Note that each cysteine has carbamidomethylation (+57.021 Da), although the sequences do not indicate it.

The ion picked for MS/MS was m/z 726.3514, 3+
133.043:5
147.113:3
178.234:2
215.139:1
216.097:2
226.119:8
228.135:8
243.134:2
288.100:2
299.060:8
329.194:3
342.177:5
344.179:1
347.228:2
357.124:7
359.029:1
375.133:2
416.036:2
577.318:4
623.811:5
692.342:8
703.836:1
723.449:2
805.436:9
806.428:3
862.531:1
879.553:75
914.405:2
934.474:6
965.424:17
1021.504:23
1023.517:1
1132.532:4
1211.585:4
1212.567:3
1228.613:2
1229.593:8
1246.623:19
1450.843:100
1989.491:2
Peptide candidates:
- GGINLNTTCPQSELDTETVK	99%
PTMs: only the fixed ones | Chemical formula: C89H149N25O36S | Calculated monoisotopic mass: 2176.0318 Da | Precursor mass error: +0.3 ppm | Explained intensity: 31% | Organism: Trichoplusia ni | Precursor neutral mass: 2176.032 Da | Residues the ladder does not order: G1-I3, L5-T8, P10-Q11, T16-E17, T18-V19
Assigned peaks: 1021.504 [y9], 1246.623 [y11], 805.436 [y7], 228.135 [b3], 1229.593 [y11-17], 692.342 [y6], 934.474 [y8], 623.811 [y11^2+], 342.177 [b4], 133.043 [C(cam) immonium], 577.318 [y5], 1132.532 [y10-17], 147.113 [y1], 347.228 [y3], 914.405 [b9-17], 1228.613 [y11-18], 703.836 [y12^2+]

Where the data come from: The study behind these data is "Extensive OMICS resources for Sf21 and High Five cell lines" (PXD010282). The study's record names Spodoptera frugiperda and Trichoplusia ni. The sample: strain: High Five; material: cells; extract: tryptic peptides, high pH reversed-phase prefractionated; method: MaxQuant Andromeda peak list, HCD FTMS. Cleaved with trypsin. These are deconvoluted peaks, so an ion of higher charge, the precursor included, can appear at its 1+ m/z.